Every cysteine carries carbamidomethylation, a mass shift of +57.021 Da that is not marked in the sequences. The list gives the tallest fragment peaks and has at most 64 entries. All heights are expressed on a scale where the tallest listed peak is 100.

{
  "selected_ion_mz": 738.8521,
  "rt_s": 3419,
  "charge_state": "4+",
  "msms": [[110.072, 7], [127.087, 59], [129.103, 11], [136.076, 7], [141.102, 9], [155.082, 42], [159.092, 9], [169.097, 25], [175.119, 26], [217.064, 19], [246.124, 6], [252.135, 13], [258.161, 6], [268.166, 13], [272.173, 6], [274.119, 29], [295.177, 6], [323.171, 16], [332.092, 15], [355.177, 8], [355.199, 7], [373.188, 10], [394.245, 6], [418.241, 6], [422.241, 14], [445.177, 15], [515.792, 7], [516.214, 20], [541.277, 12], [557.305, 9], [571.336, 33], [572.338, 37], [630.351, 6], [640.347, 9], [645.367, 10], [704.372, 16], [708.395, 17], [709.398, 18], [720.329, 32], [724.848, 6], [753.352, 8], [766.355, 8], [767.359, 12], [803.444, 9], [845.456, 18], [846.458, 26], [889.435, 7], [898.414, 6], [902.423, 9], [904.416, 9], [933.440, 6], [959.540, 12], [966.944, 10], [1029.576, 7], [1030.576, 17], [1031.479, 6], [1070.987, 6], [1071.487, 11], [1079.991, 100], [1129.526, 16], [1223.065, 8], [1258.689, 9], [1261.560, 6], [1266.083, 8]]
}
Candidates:
1. GPPAVSWVPEEGEKLDQEDEDQVKDR (firm)
PTMs: none; Calculated mass: 2951.3785 Da; Protein's organism: Homo sapiens
Assigned peaks: a2 127.087, int PA-28 141.102, b2 155.082, imm(W) 159.092, int PA 169.097, y1 175.119, int SW-28 246.124, b3 252.135, int PAV 268.166, int SW 274.119, a4 295.177, b4 323.171, int VSW-18 355.177, int PAVS 355.199, int VSW 373.188, a5 394.245, y3 418.241, b5 422.241, int PAVSW 541.277, int PAVSWV 640.347, y5 645.367, y18^3 720.329, y19^3 753.352, y7 889.435, y15^2 902.423, y24^3 933.440, y16^2 966.944, y18-18^2 1070.987, y18-17^2 1071.487, y18^2 1079.991, y19^2 1129.526, y10 1261.560, y21^2 1266.083

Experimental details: The sample is from Homo sapiens. Sample conditions: material: kidney tissue; method: LC-MS/MS, Q Exactive HF. These are HCD spectra.